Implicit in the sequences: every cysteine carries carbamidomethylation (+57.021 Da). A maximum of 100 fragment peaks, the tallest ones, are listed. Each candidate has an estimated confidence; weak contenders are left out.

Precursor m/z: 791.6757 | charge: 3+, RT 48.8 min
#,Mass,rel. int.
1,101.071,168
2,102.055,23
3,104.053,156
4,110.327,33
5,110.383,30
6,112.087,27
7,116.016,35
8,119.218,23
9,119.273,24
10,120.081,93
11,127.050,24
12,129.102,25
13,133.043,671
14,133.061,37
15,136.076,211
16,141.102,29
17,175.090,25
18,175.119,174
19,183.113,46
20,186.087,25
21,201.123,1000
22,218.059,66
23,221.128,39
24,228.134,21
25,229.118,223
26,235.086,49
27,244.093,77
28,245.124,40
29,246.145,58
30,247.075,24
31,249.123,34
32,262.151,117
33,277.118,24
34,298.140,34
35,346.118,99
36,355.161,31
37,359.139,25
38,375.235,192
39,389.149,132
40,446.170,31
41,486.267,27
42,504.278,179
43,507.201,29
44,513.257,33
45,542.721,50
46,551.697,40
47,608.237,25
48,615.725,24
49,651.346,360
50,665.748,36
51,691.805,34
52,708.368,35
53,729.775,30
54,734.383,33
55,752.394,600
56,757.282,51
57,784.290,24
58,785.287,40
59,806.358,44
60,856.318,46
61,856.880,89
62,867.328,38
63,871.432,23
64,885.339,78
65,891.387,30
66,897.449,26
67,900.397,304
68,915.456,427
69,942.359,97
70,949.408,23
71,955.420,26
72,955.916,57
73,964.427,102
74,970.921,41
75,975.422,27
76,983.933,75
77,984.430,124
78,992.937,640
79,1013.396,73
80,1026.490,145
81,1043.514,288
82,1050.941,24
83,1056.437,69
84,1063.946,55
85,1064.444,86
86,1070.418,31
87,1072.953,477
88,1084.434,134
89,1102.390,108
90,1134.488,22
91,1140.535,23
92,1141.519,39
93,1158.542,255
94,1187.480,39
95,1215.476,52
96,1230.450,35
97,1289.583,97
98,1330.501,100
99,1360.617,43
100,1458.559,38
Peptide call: no confident match
Measured neutral mass: 2372.005 Da

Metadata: Material from Mus musculus was analysed. Aged female mice were fed a high-fat diet with angiotensin II infusion to model HFpEF, then treated with semaglutide, vehicle or pair feeding, and compared with chow controls. Left ventricle and plasma proteomes were measured. Proteins from plasma digested with trypsin, peptides fractionated offline (Dionex Ultimate 3000), separated by Easy-nLC 1200 and measured on Orbitrap Exploris 480 or Q Exactive HF; DDA library runs, DIA for samples. Digestion was done with trypsin. How were the ions fragmented? By HCD.